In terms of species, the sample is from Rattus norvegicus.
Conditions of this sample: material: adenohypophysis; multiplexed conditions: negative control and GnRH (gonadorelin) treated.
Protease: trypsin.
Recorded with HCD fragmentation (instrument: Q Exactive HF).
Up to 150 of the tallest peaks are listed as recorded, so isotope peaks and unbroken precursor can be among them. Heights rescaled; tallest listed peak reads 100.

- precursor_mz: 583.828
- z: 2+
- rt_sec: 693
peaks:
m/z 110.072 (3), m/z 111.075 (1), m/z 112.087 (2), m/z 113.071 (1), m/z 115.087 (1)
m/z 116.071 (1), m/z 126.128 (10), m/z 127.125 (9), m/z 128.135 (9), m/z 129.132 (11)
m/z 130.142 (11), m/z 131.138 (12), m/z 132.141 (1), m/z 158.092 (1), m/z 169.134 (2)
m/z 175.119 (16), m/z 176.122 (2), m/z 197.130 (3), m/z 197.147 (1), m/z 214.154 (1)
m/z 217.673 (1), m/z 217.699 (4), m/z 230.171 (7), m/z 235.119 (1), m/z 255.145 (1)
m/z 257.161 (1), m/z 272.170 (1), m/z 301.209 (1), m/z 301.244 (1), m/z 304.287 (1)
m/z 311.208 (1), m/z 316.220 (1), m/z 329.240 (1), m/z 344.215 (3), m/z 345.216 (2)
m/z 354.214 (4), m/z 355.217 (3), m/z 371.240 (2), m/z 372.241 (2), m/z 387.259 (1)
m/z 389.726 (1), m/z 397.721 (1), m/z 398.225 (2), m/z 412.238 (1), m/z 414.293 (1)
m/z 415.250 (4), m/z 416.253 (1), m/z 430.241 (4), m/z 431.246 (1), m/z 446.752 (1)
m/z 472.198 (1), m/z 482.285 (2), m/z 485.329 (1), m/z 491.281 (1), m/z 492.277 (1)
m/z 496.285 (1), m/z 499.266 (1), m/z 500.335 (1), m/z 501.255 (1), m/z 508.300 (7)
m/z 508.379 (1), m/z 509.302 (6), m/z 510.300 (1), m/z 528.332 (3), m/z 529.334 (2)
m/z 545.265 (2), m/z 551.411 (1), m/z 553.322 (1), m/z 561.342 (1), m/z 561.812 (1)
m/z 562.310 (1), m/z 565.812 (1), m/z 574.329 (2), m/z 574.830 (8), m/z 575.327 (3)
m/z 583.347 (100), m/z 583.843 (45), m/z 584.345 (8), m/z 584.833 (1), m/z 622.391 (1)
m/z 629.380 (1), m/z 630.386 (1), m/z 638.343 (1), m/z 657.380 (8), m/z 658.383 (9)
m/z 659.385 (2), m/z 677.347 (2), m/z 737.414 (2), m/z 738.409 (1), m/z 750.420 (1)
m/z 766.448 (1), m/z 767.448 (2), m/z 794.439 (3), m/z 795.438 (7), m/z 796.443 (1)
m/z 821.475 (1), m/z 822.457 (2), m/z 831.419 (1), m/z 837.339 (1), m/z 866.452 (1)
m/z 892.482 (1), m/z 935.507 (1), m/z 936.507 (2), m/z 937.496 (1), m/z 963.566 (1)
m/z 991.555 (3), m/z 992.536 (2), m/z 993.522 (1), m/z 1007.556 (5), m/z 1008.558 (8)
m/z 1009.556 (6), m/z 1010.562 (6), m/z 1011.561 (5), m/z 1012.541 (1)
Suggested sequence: (+229.16)-ALAHN(+0.98)GTPR (0.99)
Share of listed intensity explained: 29%
Backbone bonds with an ion: 8 of 8
Source protein: Ras-related GTP-binding protein (Rragc, A0ABK0LH83)
Measured neutral mass: 1165.641 Da
Labelled peaks: 175.12 = y1 +R; 272.17 = y2 +P; 430.24 = y4 +GT; 545.27 = y5 +N(+0.98); 866.45 = y8 +LAH; 301.21 = b1 +(+229.16)-A; 414.29 = b2 +L; 485.33 = b3 +A; 622.39 = b4 +H; 737.41 = b5 +N(+0.98); 794.44 = b6 +G; 397.72 = b6++; 992.54 = b8 +TP; 158.09 = y1-NH3; 255.15 = y2-NH3; 574.83 = precursor-H2O++; 110.07 = Imm-H; 112.09 = Imm-R-NH3; 230.17 = tag ion; 126.13 = tag reporter; 127.13 = tag reporter; 128.14 = tag reporter; 129.13 = tag reporter; 130.14 = tag reporter; 131.14 = tag reporter; 111.08 = Imm-H iso1; 132.14 = tag reporter iso1; 176.12 = y1 iso1; 431.25 = y4 iso1; 575.33 = precursor-H2O++ iso1